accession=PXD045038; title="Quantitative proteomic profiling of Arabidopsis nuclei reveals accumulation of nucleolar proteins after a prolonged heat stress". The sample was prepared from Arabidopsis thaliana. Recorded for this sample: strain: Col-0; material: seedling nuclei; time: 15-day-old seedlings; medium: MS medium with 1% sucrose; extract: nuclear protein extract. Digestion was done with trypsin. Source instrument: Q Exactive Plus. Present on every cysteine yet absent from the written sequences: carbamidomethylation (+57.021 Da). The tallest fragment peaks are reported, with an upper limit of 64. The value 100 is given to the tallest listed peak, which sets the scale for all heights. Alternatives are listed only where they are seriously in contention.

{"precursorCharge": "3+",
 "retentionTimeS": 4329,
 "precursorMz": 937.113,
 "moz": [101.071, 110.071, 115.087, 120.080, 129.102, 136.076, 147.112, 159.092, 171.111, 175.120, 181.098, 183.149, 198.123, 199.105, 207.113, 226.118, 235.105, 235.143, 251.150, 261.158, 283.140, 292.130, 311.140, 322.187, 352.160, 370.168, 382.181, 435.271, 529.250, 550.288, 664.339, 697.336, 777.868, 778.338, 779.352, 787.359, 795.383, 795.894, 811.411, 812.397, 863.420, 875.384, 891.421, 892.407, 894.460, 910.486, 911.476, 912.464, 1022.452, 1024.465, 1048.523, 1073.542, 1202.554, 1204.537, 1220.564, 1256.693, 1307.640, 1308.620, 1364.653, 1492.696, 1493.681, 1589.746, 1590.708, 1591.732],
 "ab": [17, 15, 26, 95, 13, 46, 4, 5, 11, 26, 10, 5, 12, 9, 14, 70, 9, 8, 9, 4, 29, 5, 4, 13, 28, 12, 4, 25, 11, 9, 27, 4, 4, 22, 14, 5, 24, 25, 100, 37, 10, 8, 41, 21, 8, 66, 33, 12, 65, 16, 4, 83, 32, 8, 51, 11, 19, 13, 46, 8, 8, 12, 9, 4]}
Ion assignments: 101.071 (imm(Q)), 110.071 (imm(H)), 120.080 (imm(F)), 136.076 (imm(Y)), 171.111 (PT-CO internal), 175.120 (y1), 181.098 (PT-H2O internal), 198.123 (PQ-CO internal), 199.105 (PT internal), 207.113 (a2), 226.118 (PQ internal), 235.105 (b2), 251.150 (HL internal), 261.158 (IF internal), 283.140 (PQG internal), 292.130 (GSF internal), 311.140 (FY internal), 322.187 (y2), 370.168 (PQGS internal), 435.271 (y3), 550.288 (y4), 664.339 (y5), 778.338 (b6), 795.383 (y13(2+)), 811.411 (y6), 863.420 (a7), 891.421 (b7), 910.486 (y7), 1022.452 (b8), 1073.542 (y8), 1202.554 (b10-H2O), 1220.564 (b10), 1307.640 (y10), 1364.653 (y11), 1492.696 (y12), 1589.746 (b14)
Possible peptides:
1. FSQMFHLMPTPQGSFYVFNDIFR (almost certain, 99%)
Mods: none
Calculated mass: 2808.3192 Da
Matched intensity: 75%
Bonds covered: 17 of 22
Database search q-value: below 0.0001
Measured neutral mass: 2808.317 Da
Residues the ladder does not order: F1-S2, Q3-H6, P9-T10